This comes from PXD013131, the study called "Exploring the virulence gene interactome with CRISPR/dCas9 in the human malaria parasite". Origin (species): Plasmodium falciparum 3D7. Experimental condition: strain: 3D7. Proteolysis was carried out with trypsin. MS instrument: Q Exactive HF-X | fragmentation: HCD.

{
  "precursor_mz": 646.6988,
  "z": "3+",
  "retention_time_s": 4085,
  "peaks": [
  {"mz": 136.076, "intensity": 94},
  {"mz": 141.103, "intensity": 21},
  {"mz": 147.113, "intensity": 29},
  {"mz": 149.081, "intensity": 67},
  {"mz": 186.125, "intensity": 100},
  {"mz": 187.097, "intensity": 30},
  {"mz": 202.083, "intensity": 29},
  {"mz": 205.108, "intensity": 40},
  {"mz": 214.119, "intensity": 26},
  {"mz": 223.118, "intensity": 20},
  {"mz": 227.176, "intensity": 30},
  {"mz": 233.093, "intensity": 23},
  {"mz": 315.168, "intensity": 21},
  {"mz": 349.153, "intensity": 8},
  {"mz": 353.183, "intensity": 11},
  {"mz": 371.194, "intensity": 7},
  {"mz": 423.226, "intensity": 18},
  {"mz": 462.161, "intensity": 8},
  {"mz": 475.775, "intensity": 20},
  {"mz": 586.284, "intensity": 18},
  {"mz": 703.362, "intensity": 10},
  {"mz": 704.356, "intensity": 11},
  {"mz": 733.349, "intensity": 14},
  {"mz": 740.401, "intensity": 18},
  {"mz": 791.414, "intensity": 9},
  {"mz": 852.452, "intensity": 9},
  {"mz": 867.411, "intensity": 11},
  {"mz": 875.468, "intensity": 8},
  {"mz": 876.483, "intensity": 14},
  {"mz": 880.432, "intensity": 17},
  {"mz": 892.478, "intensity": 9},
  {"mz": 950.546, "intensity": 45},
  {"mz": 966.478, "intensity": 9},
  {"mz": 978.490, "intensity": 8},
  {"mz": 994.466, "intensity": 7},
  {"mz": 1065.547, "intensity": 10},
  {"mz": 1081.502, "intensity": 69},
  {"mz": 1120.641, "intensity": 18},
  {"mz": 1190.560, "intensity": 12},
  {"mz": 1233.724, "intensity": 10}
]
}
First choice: YNSNLILGLPLGHNATLK
Conf.: 90%
Not ruled out: nothing close
Elemental formula: C88H144N24O25
Theoretical neutral mass: 1937.0734 Da
Error: +0.6 ppm
Intensity explained: 29%
Cleavages seen: 6 of 17
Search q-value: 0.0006
Protein's organism: Plasmodium falciparum
Order not shown by the fragments: Y1-I6, P10-L11, G12-L17
Peak labels: 147.113 is y(1), 740.401 is y(7), 950.546 is y(9), 475.775 is y(9)(2+), 1120.641 is y(11), 1233.724 is y(12), 875.468 is b(8), 462.161 is b(4)-NH3, 315.168 is internal SNL, 136.076 is imm(Y)